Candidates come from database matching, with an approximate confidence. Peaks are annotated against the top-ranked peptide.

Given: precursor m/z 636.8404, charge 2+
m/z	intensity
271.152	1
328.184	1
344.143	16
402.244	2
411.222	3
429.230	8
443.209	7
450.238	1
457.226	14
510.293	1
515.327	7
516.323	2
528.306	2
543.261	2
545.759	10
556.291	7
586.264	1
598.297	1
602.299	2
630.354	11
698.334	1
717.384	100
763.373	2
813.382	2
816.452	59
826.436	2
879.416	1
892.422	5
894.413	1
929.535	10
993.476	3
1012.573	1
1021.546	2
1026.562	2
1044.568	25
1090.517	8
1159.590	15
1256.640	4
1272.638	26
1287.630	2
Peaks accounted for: 402.244 (y3 +NLR); 515.327 (y4 +I); 630.354 (y5 +D); 717.384 (y6 +S); 816.452 (y7 +V); 929.535 (y8 +L); 1044.568 (y9 +D); 1159.590 (y10 +D); 344.143 (b3 +IDD); 457.226 (b4 +L); 556.291 (b5 +V); 429.230 (a4); 328.184 (int DLV); 443.209 (int DDLV)
What it could be:
- IDDLVSDINLR [99%]
Modified residues: none
Cleavages seen: 8 of 10
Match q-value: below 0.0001
Taxon: Periconia digitata
Order taken from the database: N9-R11

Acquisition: The sample was taken from Periconia digitata. Sample conditions: strain: Y3 (CNCM I-4278); material: mycelium. The sample was digested using trypsin. The data come from timsTOF Pro.